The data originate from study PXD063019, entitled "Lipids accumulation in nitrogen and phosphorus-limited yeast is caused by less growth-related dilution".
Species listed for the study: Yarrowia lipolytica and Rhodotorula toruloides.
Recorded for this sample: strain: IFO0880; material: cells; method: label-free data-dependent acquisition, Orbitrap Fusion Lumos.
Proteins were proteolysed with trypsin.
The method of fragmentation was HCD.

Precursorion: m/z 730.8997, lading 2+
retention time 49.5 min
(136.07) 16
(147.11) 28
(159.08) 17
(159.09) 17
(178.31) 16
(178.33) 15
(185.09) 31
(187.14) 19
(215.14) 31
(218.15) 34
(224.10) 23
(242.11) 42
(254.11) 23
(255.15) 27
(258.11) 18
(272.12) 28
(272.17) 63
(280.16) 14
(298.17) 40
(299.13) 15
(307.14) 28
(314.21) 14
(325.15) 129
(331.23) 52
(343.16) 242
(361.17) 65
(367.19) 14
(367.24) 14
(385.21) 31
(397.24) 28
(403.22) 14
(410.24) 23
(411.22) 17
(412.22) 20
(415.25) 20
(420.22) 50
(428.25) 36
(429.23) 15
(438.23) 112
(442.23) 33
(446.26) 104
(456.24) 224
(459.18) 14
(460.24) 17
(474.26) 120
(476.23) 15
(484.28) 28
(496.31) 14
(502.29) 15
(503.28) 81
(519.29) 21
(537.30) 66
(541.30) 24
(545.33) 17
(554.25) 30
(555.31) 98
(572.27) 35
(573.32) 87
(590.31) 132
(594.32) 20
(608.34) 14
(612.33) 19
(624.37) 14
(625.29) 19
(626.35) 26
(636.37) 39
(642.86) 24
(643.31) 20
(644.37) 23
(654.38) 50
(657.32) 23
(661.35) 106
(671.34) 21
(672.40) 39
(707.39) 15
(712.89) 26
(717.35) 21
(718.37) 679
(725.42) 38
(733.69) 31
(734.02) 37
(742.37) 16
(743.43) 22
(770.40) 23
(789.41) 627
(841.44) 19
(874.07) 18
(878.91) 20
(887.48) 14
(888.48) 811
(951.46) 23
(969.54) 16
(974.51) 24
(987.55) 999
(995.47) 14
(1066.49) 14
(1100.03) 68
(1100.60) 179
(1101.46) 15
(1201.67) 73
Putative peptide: ASTTIVVAGASGDLAK [0.99]
Mods: none; Monoisotopic mass: 1459.7882 Da; Share of listed intensity explained: 72%; Cleavages seen: 14 of 15; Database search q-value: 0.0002
Explained peaks: 147.11 = y1; 218.15 = y2; 331.23 = y3; 446.26 = y4; 503.28 = y5; 590.31 = y6; 661.35 = y7; 718.37 = y8; 789.41 = y9; 888.48 = y10; 987.55 = y11; 1201.67 = y13; 159.08 = b2; 361.17 = b4; 474.26 = b5; 573.32 = b6; 672.40 = b7; 743.43 = b8; 314.21 = y3-NH3; 428.25 = y4-H2O; 429.23 = y4-NH3; 969.54 = y11-H2O; 642.86 = y14-H2O++; 242.11 = b3-H2O; 343.16 = b4-H2O; 456.24 = b5-H2O; 555.31 = b6-H2O; 654.38 = b7-H2O; 725.42 = b8-H2O; 545.33 = a6; 187.14 = int. TI-CO; 215.14 = int. TI; 403.22 = int. STTI; 415.25 = int. TTIV